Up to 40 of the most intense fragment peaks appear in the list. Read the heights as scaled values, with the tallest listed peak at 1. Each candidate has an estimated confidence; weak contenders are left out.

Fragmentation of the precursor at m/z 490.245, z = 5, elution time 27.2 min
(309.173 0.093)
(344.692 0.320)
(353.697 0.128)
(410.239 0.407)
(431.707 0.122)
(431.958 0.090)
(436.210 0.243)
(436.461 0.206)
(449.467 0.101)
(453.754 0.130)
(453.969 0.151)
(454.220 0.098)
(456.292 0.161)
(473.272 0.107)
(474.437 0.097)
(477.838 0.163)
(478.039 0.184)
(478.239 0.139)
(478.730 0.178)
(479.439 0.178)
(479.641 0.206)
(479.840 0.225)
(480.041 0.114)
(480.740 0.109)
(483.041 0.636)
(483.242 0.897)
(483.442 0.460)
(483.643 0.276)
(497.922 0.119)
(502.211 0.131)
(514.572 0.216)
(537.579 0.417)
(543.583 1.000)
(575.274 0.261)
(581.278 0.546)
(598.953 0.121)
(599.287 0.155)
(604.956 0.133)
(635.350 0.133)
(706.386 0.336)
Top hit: RIYTTALSDRDQAGSSTGHPASR
Confidence in the match: uncertain, 60%
Other candidates: anything else, uncertain, 40%
Measured neutral mass: 2446.189 Da
Interpreted peaks: 543.583: y16(3+), 581.278: y17(3+), 410.239: b7(2+), 706.386: b6, 344.692: b6-H2O(2+), 514.572: y15(3+), 478.730: y10(2+), 635.350: b5, 604.956: y18(3+), 453.754: b8(2+), 353.697: b6(2+), 497.922: b13(3+), 309.173: b5-H2O(2+)

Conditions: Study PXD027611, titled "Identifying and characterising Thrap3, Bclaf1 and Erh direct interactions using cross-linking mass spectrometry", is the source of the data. Species: Mus musculus. Sample conditions: strain: mouse embryonic stem cells; material: nuclear extract; treatment: DSSO cross-linking; extract: anti-ARID1A immunoprecipitation, high-pH reversed-phase fractionated. The proteins had been digested by trypsin. Fragmentation was carried out by CID, with Orbitrap Fusion Lumos as the instrument.